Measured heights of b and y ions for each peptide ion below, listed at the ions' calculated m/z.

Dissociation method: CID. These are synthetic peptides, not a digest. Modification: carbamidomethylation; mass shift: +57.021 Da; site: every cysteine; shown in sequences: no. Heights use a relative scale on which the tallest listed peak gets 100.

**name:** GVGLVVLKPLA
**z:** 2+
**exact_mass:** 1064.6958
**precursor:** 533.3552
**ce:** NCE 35
# m/z (Th)|Height|Annotation
157.097|3.1|b2
203.139|1.0|y2
214.119|7.2|b3
300.192|59.8|y3
327.203|29.9|b4
370.257|2.1|y7(2+)
426.271|71.1|b5
426.799|16.5|y8(2+)
428.287|69.1|y4
432.289|4.1|b9(2+)
455.310|6.2|y9(2+)
488.831|16.5|b10(2+)
504.844|6.2|y10(2+)
525.340|26.8|b6
541.371|37.1|y5
638.424|67.0|b7
640.439|100.0|y6
739.508|73.2|y7
766.519|61.9|b8
852.592|2.1|y8
863.571|1.0|b9
909.613|8.2|y9
976.655|5.2|b10

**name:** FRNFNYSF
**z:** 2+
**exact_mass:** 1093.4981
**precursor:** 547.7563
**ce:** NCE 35
# m/z (Th)|Height|Annotation
166.086|26.0|y1
253.118|56.0|y2
283.148|1.0|b4(2+)
304.177|6.0|b2
340.169|1.0|b5(2+)
416.182|16.0|y3
418.220|5.0|b3
421.701|11.0|b6(2+)
465.217|100.0|b7(2+)
474.222|12.0|y7(2+)
530.225|66.0|y4
565.288|8.0|b4
677.293|2.0|y5
679.331|22.0|b5
791.336|9.0|y6
842.394|72.0|b6
929.426|66.0|b7
947.437|3.0|y7

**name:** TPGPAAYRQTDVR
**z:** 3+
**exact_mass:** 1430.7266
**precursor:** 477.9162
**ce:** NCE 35
# m/z (Th)|Height|Annotation
175.119|3.0|y1
199.108|9.0|b2
256.129|3.0|b3
274.187|100.0|y2
407.714|1.0|b8(2+)
469.246|10.0|y7(2+)
471.743|29.0|b9(2+)
504.765|5.0|y8(2+)
540.283|7.0|y9(2+)
579.781|99.0|b11(2+)
588.810|13.0|y10(2+)
617.320|47.0|y11(2+)
618.321|39.0|y5
629.315|1.0|b12(2+)
665.847|12.0|y12(2+)

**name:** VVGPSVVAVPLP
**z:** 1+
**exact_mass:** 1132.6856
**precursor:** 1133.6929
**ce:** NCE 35
# m/z (Th)|Height|Annotation
440.250|1.0|b5
539.319|2.0|b6
638.387|3.0|b7
709.424|25.0|b8
808.493|100.0|b9
905.545|2.0|b10
935.556|3.0|y10
1018.630|45.0|b11

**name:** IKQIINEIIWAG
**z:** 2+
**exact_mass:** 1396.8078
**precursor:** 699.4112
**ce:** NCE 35
# m/z (Th)|Height|Annotation
333.156|9.0|y3
370.245|2.0|b3
446.240|3.0|y4
476.795|3.0|b8(2+)
483.329|2.0|b4
533.337|11.0|b9(2+)
559.324|2.0|y5
596.413|11.0|b5
626.377|68.0|b10(2+)
661.895|100.0|b11(2+)
710.456|2.0|b6
802.409|4.0|y7
839.499|5.0|b7
952.583|16.0|b8
1065.667|52.0|b9

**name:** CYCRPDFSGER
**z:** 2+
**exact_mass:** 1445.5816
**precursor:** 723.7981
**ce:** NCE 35
# m/z (Th)|Height|Annotation
298.145|4.5|y5(2+)
304.162|3.0|y2
324.101|4.5|b2
355.659|3.0|y6(2+)
361.183|10.6|y3
369.147|1.5|b5(2+)
426.660|3.0|b6(2+)
448.215|18.2|y4
482.236|7.6|y8(2+)
500.194|13.6|b7(2+)
562.251|19.7|y9(2+)
572.221|7.6|b9(2+)
595.283|36.4|y5
636.742|6.1|b10(2+)
640.233|3.0|b4
643.783|27.3|y10(2+)
710.310|4.5|y6
807.363|42.4|y7
852.313|18.2|b6
999.381|28.8|b7
1086.413|22.7|b8
1143.435|12.1|b9
1272.477|100.0|b10

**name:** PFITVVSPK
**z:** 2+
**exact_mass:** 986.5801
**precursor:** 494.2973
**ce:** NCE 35
# m/z (Th)|Height|Annotation
147.113|1.0|y1
215.637|2.0|y4(2+)
244.166|8.0|y2
245.128|45.0|b2
331.198|18.0|y3
358.213|18.0|b3
372.237|1.0|y7(2+)
430.266|15.0|y4
445.771|4.0|y8(2+)
459.260|8.0|b4
529.334|12.0|y5
558.329|8.0|b5
630.382|56.0|y6
657.397|13.0|b6
743.466|100.0|y7
744.429|24.0|b7
841.482|2.0|b8
890.535|18.0|y8

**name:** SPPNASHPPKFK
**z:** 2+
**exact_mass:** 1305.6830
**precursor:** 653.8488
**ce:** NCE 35
# m/z (Th)|Height|Annotation
185.092|2.0|b2
282.145|3.0|b3
294.181|10.0|y2
377.224|1.0|y6(2+)
394.688|2.0|b8(2+)
396.188|2.0|b4
422.276|3.0|y3
467.225|10.0|b5
507.262|10.0|b10(2+)
513.280|1.0|y9(2+)
519.329|11.0|y4
554.257|15.0|b6
561.806|44.0|y10(2+)
580.796|33.0|b11(2+)
610.333|49.0|y11(2+)
616.382|100.0|y5
691.316|55.0|b7
753.441|10.0|y6
788.369|18.0|b8
840.473|16.0|y7
885.421|2.0|b9
911.510|7.0|y8
1013.516|14.0|b10
1025.553|16.0|y9
1122.605|53.0|y10
1160.585|6.0|b11

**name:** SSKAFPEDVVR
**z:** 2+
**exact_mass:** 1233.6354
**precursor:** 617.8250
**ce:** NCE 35
# m/z (Th)|Height|Annotation
274.187|2.0|y2
303.166|6.0|b3
373.256|13.0|y3
374.203|21.0|b4
431.701|3.0|b8(2+)
488.283|6.0|y4
521.272|36.0|b5
530.793|38.0|y9(2+)
574.309|6.0|y10(2+)
714.378|100.0|y6
747.367|3.0|b7
861.446|69.0|y7
862.394|29.0|b8
932.484|53.0|y8
961.463|2.0|b9
1060.579|5.0|y9

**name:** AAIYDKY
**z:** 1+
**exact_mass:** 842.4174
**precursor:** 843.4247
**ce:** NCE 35
# m/z (Th)|Height|Annotation
256.166|48.4|b3
310.176|84.4|y2
419.229|42.2|b4
425.203|59.4|y3
534.256|100.0|b5
588.266|68.8|y4
662.351|31.2|b6
701.350|17.2|y5